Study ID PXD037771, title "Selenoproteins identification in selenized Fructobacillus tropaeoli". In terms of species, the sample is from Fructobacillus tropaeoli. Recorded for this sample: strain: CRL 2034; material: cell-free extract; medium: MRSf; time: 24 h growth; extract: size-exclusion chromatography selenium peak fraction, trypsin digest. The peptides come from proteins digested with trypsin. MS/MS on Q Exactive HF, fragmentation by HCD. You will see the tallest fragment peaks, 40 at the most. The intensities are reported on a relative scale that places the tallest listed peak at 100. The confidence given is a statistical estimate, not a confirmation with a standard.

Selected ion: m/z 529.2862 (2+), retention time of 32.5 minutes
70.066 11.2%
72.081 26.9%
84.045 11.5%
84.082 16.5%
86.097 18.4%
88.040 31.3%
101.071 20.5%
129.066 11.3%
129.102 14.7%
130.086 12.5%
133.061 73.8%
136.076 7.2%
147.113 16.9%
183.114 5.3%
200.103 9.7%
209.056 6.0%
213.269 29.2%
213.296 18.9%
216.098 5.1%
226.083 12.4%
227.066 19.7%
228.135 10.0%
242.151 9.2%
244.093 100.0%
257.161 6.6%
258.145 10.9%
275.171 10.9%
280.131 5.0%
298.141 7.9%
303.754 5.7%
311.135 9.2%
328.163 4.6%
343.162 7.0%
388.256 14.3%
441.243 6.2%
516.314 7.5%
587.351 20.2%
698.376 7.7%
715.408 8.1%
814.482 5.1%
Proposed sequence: DQVQAQLQK, 99%
Modifications: none
Chemical formula: C44H76N14O16
Monoisotopic mass: 1056.5564 Da
Matched intensity: 70%
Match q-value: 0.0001
Protein: Contains AAA domain (YhaN) (R53137_KAKDMLNK_00577, A0ABN9YP55)
Position in protein: 531-539
Stretches of unproven order: D1-Q2
Marked peaks:
244.09 b2
88.04 a1
72.08 immonium V
101.07 immonium Q
587.35 y5
227.07 b2-NH3
86.10 immonium L/I
147.11 y1
84.08 immonium K-NH3
129.10 y1-H2O
388.26 y3
130.09 y1-NH3
226.08 b2-H2O
84.05 immonium Q-NH3
258.15 y2-NH3
275.17 y2
228.14 internal QV
200.10 internal QA
242.15 internal QL
715.41 y6
698.38 y6-NH3
516.31 y4
343.16 b3
257.16 y2-H2O
441.24 internal QAQL
814.48 y7
216.10 a2
328.16 internal QAQ